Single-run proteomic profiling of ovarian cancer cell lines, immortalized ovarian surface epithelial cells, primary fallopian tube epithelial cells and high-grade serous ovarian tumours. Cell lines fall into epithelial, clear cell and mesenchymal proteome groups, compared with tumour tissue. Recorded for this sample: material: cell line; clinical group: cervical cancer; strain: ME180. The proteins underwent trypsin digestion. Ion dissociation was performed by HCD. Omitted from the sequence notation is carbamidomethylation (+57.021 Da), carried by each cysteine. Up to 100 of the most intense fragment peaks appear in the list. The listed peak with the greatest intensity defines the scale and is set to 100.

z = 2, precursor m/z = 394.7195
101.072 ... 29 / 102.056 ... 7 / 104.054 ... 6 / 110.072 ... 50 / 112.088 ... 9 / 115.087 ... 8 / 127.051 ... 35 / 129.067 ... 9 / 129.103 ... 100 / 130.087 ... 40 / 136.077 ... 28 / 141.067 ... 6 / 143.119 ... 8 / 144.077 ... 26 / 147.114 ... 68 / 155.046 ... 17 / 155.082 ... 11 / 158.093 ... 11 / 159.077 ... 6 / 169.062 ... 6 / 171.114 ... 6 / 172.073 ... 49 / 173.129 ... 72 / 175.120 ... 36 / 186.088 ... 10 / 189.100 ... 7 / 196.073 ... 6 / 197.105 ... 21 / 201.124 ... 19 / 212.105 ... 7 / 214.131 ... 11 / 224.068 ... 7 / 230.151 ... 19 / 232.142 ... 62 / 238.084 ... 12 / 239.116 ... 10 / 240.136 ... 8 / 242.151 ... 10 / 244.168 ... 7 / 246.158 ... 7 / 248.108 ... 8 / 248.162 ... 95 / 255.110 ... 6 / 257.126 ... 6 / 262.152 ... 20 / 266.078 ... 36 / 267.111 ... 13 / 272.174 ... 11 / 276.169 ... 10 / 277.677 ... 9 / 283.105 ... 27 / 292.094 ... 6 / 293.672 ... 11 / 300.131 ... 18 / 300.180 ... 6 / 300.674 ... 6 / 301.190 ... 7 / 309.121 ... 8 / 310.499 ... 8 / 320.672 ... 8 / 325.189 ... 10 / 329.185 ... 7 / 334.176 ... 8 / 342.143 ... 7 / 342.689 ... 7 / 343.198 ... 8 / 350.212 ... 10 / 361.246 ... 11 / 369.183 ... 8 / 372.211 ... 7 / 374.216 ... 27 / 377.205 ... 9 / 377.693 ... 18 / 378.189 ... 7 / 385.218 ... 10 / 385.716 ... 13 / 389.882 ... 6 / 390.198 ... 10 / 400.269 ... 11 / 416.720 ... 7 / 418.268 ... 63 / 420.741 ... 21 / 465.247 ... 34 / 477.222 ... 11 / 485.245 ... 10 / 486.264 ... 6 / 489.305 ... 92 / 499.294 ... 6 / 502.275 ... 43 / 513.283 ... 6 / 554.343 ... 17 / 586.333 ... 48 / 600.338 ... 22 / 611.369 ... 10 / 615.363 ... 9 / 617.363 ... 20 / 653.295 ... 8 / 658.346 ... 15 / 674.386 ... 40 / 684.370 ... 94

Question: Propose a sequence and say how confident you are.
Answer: NGQAGITK
Conf.: 99%
Runners-up: nothing close

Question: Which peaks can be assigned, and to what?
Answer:
147.114	y1
248.162	y2
361.246	y3
418.268	y4
489.305	y5
617.363	y6
674.386	y7
172.073	b2
300.131	b3
129.103	y1-H2O
130.087	y1-NH3
230.151	y2-H2O
201.124	y4-NH3^2
600.338	y6-NH3
300.180	y6-H2O^2
300.674	y6-NH3^2
329.185	y7-NH3^2
155.046	b2-NH3
283.105	b3-NH3
144.077	a2
385.716	precursor-H2O^2
242.151	internal AGI
257.126	internal GQA
343.198	internal AGIT
101.072	Q immonium

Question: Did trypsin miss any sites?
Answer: No missed sites.

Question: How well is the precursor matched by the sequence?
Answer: Taking 394.7167 as the calculated m/z, the error equals +7.1 ppm.

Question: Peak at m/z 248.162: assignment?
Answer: What appears at m/z 248.162 is y2, namely the last 2 residues (TK), charge 1+.